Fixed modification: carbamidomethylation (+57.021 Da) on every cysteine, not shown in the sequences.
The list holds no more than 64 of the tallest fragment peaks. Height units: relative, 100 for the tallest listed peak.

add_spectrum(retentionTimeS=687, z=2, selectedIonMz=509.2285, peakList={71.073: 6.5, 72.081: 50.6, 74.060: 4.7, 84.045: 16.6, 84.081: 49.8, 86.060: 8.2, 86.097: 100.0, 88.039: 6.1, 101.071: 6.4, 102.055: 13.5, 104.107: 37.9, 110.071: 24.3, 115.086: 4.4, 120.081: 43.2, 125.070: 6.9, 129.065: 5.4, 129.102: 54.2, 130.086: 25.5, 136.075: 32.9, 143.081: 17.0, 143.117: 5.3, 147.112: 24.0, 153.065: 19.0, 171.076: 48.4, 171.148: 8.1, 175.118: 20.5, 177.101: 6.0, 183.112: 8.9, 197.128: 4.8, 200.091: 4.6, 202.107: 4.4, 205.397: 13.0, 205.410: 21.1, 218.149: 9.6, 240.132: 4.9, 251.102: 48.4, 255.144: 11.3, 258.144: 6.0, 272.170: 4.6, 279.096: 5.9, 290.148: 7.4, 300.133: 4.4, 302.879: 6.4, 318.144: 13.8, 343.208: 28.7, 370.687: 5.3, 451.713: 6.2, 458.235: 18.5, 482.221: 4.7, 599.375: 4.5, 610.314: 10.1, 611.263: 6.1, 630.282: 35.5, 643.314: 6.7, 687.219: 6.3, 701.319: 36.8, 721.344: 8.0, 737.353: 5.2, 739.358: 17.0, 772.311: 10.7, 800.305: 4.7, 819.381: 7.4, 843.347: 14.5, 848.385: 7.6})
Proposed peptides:
1. DYEAEGIAK, carrying a sodium ion in place of a proton (+21.982 Da) at an undetermined site (fair, 75%)
2. something unlisted (speculative, 25%)
Measured neutral mass: 1016.442 Da
What each peak is: 86.097 immonium L/I, 129.102 y1-H2O, 84.081 immonium K-NH3, 251.102 a2, 136.075 immonium Y, 130.086 y1-NH3, 147.112 y1, 739.358 y7, 84.045 immonium E-H2O, 102.055 immonium E, 772.311 a7, 610.314 y6, 218.149 y2, 721.344 y7-H2O, 687.219 b6, 451.713 y8 2+, 88.039 a1, 279.096 b2, 800.305 b7

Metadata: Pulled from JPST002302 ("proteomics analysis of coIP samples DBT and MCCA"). Species of origin: Mus musculus. The protease used was trypsin. MS/MS on Q Exactive, fragmentation by HCD.